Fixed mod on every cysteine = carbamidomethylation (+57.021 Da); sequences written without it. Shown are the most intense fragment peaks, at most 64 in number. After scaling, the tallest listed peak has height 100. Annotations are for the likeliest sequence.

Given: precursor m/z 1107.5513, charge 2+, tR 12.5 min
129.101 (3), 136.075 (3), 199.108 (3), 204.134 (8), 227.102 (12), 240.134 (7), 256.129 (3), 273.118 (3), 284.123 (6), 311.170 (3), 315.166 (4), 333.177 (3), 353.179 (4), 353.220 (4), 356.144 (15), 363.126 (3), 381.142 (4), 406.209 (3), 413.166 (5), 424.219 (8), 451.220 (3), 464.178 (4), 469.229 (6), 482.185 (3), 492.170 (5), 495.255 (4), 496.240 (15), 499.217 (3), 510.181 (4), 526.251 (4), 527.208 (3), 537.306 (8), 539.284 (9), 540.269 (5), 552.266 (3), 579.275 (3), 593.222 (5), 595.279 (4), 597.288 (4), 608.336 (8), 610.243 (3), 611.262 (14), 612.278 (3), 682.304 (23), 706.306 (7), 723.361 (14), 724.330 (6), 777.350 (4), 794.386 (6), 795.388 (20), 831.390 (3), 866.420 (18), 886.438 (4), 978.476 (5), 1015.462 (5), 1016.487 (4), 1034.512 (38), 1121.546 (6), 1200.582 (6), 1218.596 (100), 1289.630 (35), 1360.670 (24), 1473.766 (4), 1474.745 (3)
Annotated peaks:
mz,ion
129.10,y1-H2O+
136.08,imm Y
199.11,PE-CO internal
204.13,y2+
227.10,PE internal
240.13,AAP internal
256.13,APS internal
273.12,TNG internal
284.12,GPE internal
311.17,b3-H2O+
315.17,y3-H2O+
333.18,y3+
353.18,APSP internal
353.22,LAAP internal
356.14,PEE internal
413.17,GPEE internal
424.22,PSPAA internal
469.23,PEEL internal
496.24,y4+
537.31,PSPAAL internal
539.28,PAALAD internal
540.27,PEELA internal
552.27,y11-H2O++
611.26,y5+
682.30,y6+
795.39,y7+
866.42,y8+
1034.51,y10+
1121.55,y11+
1200.58,y12-H2O+
1218.60,y12+
1289.63,y13+
1360.67,y14+
1473.77,y15+
Shortlist:
1. ITNGPEELAAPSPAALADYEGK | very high, 99%
Chemical formula: C97H152N24O35 | Monoisotopic mass: 2213.0852 Da | Share of listed intensity explained: 76% | Cleavages seen: 13 of 21 | Observed mass: 2213.088 Da | Residues the ladder does not order: I1-E7, P13-A14, G21-K22

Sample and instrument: Peptides were produced with trypsin as the protease. The instrument was Orbitrap Fusion Lumos.